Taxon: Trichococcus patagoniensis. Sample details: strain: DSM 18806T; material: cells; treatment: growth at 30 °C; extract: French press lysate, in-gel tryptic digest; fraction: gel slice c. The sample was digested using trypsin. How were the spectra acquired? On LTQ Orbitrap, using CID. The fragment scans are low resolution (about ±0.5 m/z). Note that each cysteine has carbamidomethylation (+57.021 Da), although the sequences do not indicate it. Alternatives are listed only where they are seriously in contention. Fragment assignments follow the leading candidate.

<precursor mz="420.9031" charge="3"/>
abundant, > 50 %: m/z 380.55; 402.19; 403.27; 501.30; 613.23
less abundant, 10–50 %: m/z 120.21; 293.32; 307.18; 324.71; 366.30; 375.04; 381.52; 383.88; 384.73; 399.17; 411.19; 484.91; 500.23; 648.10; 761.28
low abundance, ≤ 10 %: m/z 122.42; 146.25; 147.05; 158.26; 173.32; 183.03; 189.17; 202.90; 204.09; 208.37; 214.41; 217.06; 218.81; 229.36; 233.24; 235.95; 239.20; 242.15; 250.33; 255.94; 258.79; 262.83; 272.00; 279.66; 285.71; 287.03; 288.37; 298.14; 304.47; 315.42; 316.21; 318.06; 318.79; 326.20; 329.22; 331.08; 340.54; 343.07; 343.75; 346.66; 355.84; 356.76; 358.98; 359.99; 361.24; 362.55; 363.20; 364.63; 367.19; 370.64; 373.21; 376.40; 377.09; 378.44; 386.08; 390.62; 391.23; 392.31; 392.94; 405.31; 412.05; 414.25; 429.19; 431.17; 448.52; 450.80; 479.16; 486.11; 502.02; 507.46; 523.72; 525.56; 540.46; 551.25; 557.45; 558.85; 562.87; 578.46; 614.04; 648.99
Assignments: 147.05 -> y1 | 501.30 -> y4 | 648.10 -> y5 | 324.71 -> y5^2 | 761.28 -> y6 | 500.23 -> b4 | 613.23 -> b5 | 307.18 -> b5^2 | 380.55 -> b6^2 | 614.04 -> b5 isotope | 648.99 -> y5 isotope
Assignment: RVPM[Oxidation]IFPWAK (probable, 95%)
Elemental formula: C61H93N15O12S
Calculated mass: 1259.6849 Da
Precursor error: +2.0 ppm
Matched intensity: 39%
Bond coverage: 4 of 9
Protein match: Steroid 5-alpha reductase family enzyme (C8U37_10486, A0A2T5INR9)
Protein positions: 281-290
Precursor neutral mass: 1259.687 Da